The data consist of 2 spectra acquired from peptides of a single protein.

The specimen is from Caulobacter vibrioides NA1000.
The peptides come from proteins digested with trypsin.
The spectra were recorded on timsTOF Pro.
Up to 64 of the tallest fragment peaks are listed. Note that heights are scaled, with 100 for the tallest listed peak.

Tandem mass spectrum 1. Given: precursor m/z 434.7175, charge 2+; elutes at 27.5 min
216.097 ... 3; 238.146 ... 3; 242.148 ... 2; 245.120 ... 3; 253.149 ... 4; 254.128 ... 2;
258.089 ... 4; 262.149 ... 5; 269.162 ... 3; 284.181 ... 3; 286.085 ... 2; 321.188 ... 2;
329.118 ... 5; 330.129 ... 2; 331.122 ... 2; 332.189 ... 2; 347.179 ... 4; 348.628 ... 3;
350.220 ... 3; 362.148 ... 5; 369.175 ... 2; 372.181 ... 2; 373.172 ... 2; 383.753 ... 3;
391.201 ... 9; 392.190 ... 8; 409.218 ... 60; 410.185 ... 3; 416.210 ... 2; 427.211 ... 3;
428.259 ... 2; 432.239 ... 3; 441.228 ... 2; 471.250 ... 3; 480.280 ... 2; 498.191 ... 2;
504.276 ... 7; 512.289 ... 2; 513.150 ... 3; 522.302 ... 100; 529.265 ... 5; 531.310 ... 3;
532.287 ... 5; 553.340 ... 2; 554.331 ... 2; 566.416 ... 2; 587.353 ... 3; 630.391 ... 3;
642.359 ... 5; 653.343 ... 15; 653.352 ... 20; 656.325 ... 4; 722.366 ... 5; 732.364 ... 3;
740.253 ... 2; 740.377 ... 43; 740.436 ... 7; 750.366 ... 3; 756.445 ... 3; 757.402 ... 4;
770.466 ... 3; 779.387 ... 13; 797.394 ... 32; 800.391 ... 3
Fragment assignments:
216.10 → b3
262.15 → y2
392.19 → y3-NH3
409.22 → y3
522.30 → y4
653.34 → y5
722.37 → y6-H2O
740.38 → y6
779.39 → y7-H2O
797.39 → y7
Proposed sequence: AGSMLFSR
Chance of being right: 0.99

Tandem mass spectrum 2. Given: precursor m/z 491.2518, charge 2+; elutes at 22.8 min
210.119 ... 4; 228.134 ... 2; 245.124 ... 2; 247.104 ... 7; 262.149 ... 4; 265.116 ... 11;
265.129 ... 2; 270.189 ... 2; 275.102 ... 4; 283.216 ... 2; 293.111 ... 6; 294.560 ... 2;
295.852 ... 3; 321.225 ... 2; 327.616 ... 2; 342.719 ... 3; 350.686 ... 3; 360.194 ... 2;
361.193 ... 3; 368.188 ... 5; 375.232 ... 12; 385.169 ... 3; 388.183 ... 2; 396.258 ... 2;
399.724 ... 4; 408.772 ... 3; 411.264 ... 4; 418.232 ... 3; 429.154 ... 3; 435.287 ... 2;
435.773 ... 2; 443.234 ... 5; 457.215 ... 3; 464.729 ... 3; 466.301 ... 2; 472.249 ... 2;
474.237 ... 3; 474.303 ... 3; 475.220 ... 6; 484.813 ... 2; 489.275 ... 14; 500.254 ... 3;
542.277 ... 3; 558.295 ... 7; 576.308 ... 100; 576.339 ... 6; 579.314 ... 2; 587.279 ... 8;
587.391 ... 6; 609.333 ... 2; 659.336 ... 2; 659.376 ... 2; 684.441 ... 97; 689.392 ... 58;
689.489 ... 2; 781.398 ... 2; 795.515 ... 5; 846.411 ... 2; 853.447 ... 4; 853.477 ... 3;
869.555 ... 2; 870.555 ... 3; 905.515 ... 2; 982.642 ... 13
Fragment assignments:
228.13 → int NI
245.12 → y2-NH3
262.15 → y2
265.12 → a2
275.10 → b2-H2O
293.11 → b2
375.23 → y3
388.18 → b3-H2O
472.25 → y4-NH3
475.22 → b4-H2O
489.28 → y4
558.30 → y5-H2O
576.31 → y5
689.39 → y6
Proposed sequence: EYLSNISR
Chance of being right: 0.99

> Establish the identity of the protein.
Aminotransferase (CCNA_01446, A0A0H3C7C8).

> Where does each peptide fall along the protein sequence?
EYLSNISR (151-158), AGSMLFSR (336-343).

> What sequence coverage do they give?
The sequence coverage is 16 of 406 residues, equal to 4%.